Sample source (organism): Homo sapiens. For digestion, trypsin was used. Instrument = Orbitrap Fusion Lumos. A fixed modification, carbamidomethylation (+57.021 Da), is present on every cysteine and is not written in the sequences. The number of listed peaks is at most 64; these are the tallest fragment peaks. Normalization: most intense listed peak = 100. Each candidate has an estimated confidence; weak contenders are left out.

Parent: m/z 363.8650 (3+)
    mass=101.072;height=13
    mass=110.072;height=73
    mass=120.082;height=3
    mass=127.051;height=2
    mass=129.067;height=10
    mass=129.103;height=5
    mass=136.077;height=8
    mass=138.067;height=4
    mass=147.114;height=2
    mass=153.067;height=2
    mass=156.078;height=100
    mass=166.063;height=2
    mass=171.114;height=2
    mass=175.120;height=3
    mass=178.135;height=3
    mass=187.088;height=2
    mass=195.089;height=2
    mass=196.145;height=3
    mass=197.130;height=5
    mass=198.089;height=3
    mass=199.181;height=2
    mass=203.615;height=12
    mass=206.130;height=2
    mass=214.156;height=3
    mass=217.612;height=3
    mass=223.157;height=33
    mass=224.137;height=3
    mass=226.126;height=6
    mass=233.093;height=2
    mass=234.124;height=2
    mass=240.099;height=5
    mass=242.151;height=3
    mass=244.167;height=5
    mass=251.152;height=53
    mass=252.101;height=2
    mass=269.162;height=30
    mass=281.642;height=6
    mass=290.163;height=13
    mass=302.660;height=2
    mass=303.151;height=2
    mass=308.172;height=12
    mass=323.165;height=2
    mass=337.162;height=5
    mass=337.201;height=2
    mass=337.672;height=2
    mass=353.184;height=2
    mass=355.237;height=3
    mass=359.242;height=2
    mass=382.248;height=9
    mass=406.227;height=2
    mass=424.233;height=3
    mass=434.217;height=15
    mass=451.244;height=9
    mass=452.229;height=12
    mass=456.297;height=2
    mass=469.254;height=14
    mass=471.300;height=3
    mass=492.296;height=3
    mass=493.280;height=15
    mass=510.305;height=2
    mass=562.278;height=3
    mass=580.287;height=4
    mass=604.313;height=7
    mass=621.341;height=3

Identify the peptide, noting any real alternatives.
HLGGSQQLLH - very strong, 99%

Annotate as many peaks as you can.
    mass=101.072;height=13 immonium Q
    mass=110.072;height=73 immonium H
    mass=120.082;height=3 ?
    mass=127.051;height=2 ?
    mass=129.067;height=10 ?
    mass=129.103;height=5 ?
    mass=136.077;height=8 ?
    mass=138.067;height=4 y1-H2O
    mass=147.114;height=2 ?
    mass=153.067;height=2 ?
    mass=156.078;height=100 y1
    mass=166.063;height=2 ?
    mass=171.114;height=2 int(LG)
    mass=175.120;height=3 ?
    mass=178.135;height=3 ?
    mass=187.088;height=2 ?
    mass=195.089;height=2 ?
    mass=196.145;height=3 ?
    mass=197.130;height=5 ?
    mass=198.089;height=3 ?
    mass=199.181;height=2 ?
    mass=203.615;height=12 ?
    mass=206.130;height=2 ?
    mass=214.156;height=3 int(QL-CO)
    mass=217.612;height=3 b5-H2O^2+
    mass=223.157;height=33 a2
    mass=224.137;height=3 ?
    mass=226.126;height=6 ?
    mass=233.093;height=2 ?
    mass=234.124;height=2 ?
    mass=240.099;height=5 ?
    mass=242.151;height=3 int(QL)
    mass=244.167;height=5 ?
    mass=251.152;height=53 b2
    mass=252.101;height=2 ?
    mass=269.162;height=30 y2
    mass=281.642;height=6 b6-H2O^2+
    mass=290.163;height=13 b3-H2O
    mass=302.660;height=2 ?
    mass=303.151;height=2 ?
    mass=308.172;height=12 b3
    mass=323.165;height=2 ?
    mass=337.162;height=5 ?
    mass=337.201;height=2 ?
    mass=337.672;height=2 ?
    mass=353.184;height=2 ?
    mass=355.237;height=3 int(QLL)
    mass=359.242;height=2 ?
    mass=382.248;height=9 y3
    mass=406.227;height=2 ?
    mass=424.233;height=3 a5
    mass=434.217;height=15 b5-H2O
    mass=451.244;height=9 ?
    mass=452.229;height=12 b5
    mass=456.297;height=2 ?
    mass=469.254;height=14 ?
    mass=471.300;height=3 ?
    mass=492.296;height=3 y4-H2O
    mass=493.280;height=15 y4-NH3
    mass=510.305;height=2 y4
    mass=562.278;height=3 b6-H2O
    mass=580.287;height=4 b6
    mass=604.313;height=7 ?
    mass=621.341;height=3 y5-NH3

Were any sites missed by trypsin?
No.

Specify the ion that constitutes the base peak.
The peak at m/z 156.078 is the ion y1, which here means the last residue (H), charge 1+.

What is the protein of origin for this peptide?
Semenogelin-1 (SEMG1, P04279), residues 99 to 108.